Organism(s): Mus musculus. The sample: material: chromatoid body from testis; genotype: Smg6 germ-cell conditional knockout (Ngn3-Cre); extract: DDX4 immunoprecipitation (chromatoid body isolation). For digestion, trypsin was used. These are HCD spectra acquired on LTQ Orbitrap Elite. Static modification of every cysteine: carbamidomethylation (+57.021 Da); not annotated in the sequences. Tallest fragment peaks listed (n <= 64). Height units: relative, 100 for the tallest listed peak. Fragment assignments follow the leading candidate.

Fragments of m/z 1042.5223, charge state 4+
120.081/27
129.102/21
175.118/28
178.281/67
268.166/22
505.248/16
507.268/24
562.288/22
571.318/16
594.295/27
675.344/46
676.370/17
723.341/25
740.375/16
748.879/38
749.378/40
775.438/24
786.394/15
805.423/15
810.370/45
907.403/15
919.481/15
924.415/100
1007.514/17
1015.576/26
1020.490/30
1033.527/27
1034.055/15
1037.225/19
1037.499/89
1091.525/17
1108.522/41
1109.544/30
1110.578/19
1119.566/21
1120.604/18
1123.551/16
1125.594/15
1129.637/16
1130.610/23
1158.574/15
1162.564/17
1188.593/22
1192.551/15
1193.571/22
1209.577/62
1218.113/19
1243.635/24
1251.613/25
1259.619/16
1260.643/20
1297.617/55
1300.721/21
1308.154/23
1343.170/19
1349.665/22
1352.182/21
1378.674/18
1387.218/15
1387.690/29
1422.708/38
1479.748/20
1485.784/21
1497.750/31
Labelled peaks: 120.081 -> F immonium, 175.118 -> y1, 507.268 -> y4, 594.295 -> y5, 675.344 -> b13^2, 676.370 -> b7, 723.341 -> y6, 740.375 -> b14-NH3^2, 748.879 -> b14^2, 749.378 -> b14^2 isotope, 775.438 -> b8, 810.370 -> y7, 907.403 -> y8-NH3, 924.415 -> y8, 1007.514 -> b10, 1020.490 -> y9-NH3, 1037.499 -> y9, 1091.525 -> y10-NH3, 1108.522 -> y10, 1119.566 -> b32^3, 1120.604 -> b11, 1192.551 -> y11-NH3, 1209.577 -> y11, 1251.613 -> b23^2, 1308.154 -> b24^2, 1343.170 -> b25-NH3^2, 1349.665 -> b13, 1378.674 -> b26-NH3^2, 1422.708 -> b27^2, 1479.748 -> b14-NH3
Candidate peptides:
1. AALPSHVVTMLDNFPTNLHPMSQLSAAITALNSESNFAR at M+1 (confidence 50%)
2. AALPSHVVTMLDNFPTNLHPMSQ(deam)LSAAITALNSESNFAR (confidence 10%)
3. AALPSHVVTMLDNFPTN(deam)LHPMSQLSAAITALNSESNFAR (confidence 5%)
Neutral mass: 4166.060 Da (M+1 peak)